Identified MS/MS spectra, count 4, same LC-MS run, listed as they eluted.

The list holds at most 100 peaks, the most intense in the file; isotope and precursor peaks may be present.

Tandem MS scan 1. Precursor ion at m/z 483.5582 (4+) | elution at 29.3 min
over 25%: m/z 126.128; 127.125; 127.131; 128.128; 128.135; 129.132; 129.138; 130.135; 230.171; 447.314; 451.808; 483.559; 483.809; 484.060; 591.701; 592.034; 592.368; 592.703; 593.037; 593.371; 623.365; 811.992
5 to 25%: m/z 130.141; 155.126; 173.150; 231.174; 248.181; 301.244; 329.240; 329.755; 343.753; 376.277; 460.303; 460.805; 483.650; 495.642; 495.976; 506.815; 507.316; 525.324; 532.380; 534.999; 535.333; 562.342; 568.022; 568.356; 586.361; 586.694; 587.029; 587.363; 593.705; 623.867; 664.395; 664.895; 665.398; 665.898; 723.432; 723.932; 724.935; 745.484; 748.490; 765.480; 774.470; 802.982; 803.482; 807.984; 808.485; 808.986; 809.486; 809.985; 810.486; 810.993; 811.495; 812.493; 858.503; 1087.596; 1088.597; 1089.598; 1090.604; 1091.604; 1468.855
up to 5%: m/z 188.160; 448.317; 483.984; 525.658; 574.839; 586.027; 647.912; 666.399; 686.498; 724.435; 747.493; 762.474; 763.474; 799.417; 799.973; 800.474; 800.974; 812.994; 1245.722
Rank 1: (tmt)-VK(tmt)PNDK(tmt)DAK(tmt) (0.99)
Modified residues: a TMT 6/10/11-plex tag on the N-terminus, a TMT 6/10/11-plex tag on K2, a TMT 6/10/11-plex tag on K6 and a TMT 6/10/11-plex tag on K9 | Chemical formula: C75[13C]16H155N17[15N]4O23 | Calculated monoisotopic mass: 1930.2023 Da | Precursor mass error: +0.7 ppm
Peak annotations: 126.13: reporter; 127.13: reporter; 127.13: reporter; 128.13: reporter; 128.14: reporter; 129.13: reporter; 129.14: reporter; 130.14: reporter; 130.14: reporter; 230.17: intact tag; 231.17: intact tag 13C; 301.24: a1; 329.24: b1; 343.75: b2^2; 376.28: y1; 447.31: y2; 448.32: y2 13C; 460.30: y4^2; 460.81: y4^2 13C; 483.56: parent^4; 483.81: parent^4 13C; 484.06: parent^4 13C2; 495.64: b7^3; 495.98: b7^3 13C; 506.82: b5^2; 507.32: b5^2 13C; 535.00: y8^3; 535.33: y8^3 13C; 562.34: y3; 574.84: y6^2; 623.37: y7^2; 623.87: y7^2 13C; 686.50: b2; 799.42: internal-PNDK(tmt)D; 1245.72: y7

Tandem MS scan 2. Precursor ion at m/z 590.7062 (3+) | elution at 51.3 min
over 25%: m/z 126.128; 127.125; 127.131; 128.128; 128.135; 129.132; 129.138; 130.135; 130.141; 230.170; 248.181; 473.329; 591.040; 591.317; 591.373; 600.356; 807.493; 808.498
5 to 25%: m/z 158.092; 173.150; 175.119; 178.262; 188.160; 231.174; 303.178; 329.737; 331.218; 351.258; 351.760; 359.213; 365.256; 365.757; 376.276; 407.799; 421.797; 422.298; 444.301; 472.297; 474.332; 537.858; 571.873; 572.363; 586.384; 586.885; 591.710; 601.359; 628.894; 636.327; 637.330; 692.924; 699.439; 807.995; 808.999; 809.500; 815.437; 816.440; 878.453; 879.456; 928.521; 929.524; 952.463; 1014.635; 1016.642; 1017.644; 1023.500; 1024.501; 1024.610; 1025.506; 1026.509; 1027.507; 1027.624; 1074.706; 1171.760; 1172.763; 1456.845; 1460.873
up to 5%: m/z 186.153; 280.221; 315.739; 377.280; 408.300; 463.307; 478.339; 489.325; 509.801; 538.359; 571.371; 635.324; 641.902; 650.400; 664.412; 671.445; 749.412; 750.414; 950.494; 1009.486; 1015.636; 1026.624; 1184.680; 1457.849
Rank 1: (tmt)-K(tmt)AAILGENAGLVR (0.90)
Modified residues: a TMT 6/10/11-plex tag on the N-terminus and a TMT 6/10/11-plex tag on K1 | Chemical formula: C73[13C]8H142N20[15N]2O21 | Calculated monoisotopic mass: 1769.0929 Da | Precursor mass error: +2.2 ppm | From protein: Inter-alpha-trypsin inhibitor heavy chain H1 (Itih1, A0A9J7HF17)
Peak annotations: 126.13: reporter; 127.13: reporter; 127.13: reporter; 128.13: reporter; 128.14: reporter; 129.13: reporter; 129.14: reporter; 130.14: reporter; 130.14: reporter; 158.09: y1-NH3; 175.12: y1; 230.17: intact tag; 231.17: intact tag 13C; 329.74: b2^2; 365.26: b3^2; 365.76: b3^2 13C; 421.80: b4^2; 422.30: b4^2 13C; 478.34: b5^2; 571.37: b7^2; 815.44: y8; 816.44: y8 13C; 928.52: y9

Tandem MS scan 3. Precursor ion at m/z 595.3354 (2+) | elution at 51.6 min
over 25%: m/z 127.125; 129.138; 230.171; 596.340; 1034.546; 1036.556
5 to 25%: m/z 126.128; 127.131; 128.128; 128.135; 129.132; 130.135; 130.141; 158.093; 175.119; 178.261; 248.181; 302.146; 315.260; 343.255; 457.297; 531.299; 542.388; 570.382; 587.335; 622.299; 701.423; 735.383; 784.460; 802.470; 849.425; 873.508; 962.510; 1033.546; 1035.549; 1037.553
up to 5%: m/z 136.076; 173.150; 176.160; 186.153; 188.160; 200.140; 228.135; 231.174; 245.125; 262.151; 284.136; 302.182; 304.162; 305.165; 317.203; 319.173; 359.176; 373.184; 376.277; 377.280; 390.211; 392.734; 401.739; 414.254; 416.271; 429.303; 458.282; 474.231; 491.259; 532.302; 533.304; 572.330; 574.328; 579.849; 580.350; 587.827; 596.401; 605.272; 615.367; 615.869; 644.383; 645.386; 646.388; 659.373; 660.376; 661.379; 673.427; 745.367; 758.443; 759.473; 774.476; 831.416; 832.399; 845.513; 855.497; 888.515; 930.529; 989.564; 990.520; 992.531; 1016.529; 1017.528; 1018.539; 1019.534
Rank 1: (tmt)-SVDILEER (0.90)
Modified residues: a TMT 6/10/11-plex tag on the N-terminus | Chemical formula: C48[13C]4H89N12[15N]O18 | Calculated monoisotopic mass: 1188.6553 Da | Precursor mass error: +0.8 ppm
Peak annotations: 126.13: reporter; 127.13: reporter; 127.13: reporter; 128.13: reporter; 128.14: reporter; 129.13: reporter; 129.14: reporter; 130.14: reporter; 130.14: reporter; 158.09: y1-NH3; 175.12: y1; 230.17: intact tag; 231.17: intact tag 13C; 304.16: y2; 305.17: y2 13C; 317.20: b1; 416.27: b2; 531.30: b3; 644.38: b4; 659.37: y5

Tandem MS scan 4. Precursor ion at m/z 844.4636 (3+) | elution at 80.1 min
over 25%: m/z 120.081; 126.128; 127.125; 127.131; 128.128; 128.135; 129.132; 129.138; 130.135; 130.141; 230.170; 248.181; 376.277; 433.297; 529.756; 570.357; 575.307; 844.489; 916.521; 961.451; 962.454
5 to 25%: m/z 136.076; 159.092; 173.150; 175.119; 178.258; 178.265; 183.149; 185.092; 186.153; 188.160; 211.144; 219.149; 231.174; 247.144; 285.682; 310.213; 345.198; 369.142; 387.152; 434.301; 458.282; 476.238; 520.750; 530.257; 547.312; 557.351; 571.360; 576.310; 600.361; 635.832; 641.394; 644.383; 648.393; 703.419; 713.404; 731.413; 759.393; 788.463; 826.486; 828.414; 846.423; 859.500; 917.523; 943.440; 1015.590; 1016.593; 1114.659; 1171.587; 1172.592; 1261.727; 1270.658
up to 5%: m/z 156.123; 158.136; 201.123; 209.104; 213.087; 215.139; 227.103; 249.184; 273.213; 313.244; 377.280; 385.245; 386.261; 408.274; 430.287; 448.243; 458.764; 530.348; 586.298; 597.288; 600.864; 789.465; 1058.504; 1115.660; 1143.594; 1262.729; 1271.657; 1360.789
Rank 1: (tmt)-DMVPSSDPIVFVVGAFAHGK(tmt) (0.99)
Modified residues: a TMT 6/10/11-plex tag on the N-terminus and a TMT 6/10/11-plex tag on K20 | Chemical formula: C111[13C]8H185N25[15N]2O31S | Calculated monoisotopic mass: 2530.3660 Da | Precursor mass error: +1.2 ppm | From protein: 18S rRNA (pseudouridine(1248)-N1)-methyltransferase (Emg1, G3GUQ7)
Peak annotations: 120.08: immonium F; 126.13: reporter; 127.13: reporter; 127.13: reporter; 128.13: reporter; 128.14: reporter; 129.13: reporter; 129.14: reporter; 130.14: reporter; 130.14: reporter; 183.15: internal-PI-CO; 185.09: internal-PS; 209.10: internal-AH; 211.14: internal-PI; 213.09: internal-DP; 219.15: internal-VF-CO; 230.17: intact tag; 231.17: intact tag 13C; 247.14: internal-VF; 285.68: y3^2; 310.21: internal-PIV; 345.20: b1; 376.28: y1; 377.28: y1 13C; 387.15: internal-PSSD; 433.30: y2; 434.30: y2 13C; 448.24: a2; 458.76: y7^2; 476.24: b2; 547.31: a3; 570.36: y3; 571.36: y3 13C; 575.31: b3; 576.31: b3 13C; 597.29: internal-PSSDPI; 641.39: y4; 759.39: b5; 788.46: y5; 789.47: y5 13C; 828.41: b6-H2O; 846.42: b6; 859.50: y6; 916.52: y7; 917.52: y7 13C; 943.44: b7-H2O; 961.45: b7; 962.45: b7 13C; 1015.59: y8; 1016.59: y8 13C; 1058.50: b8; 1114.66: y9; 1115.66: y9 13C; 1143.59: a9; 1171.59: b9; 1172.59: b9 13C; 1261.73: y10; 1262.73: y10 13C; 1270.66: b10; 1271.66: b10 13C; 1360.79: y11

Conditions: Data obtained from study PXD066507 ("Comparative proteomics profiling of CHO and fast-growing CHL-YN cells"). This one is from Cricetulus griseus. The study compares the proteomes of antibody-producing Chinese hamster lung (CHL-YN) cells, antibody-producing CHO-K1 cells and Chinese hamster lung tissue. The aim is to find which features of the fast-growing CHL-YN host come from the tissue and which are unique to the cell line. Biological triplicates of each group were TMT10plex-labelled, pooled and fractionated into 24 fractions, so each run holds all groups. RIPA lysis, DTT/iodoacetamide, SP3 cleanup, on-bead trypsin digestion, TMT10plex labelling, pooling, basic reversed-phase fractionation into 24 fractions; nanoLC C18 90 min gradient, Orbitrap Fusion Lumos, data-dependent top-15 HCD MS2. The sample: tmt channels: CHO-K1-IgG cells, CHL-YN-IgG cells, lung tissue (triplicates); fraction: 24. The peptides come from proteins digested with trypsin. Spectra were recorded on Orbitrap Fusion Lumos using HCD fragmentation.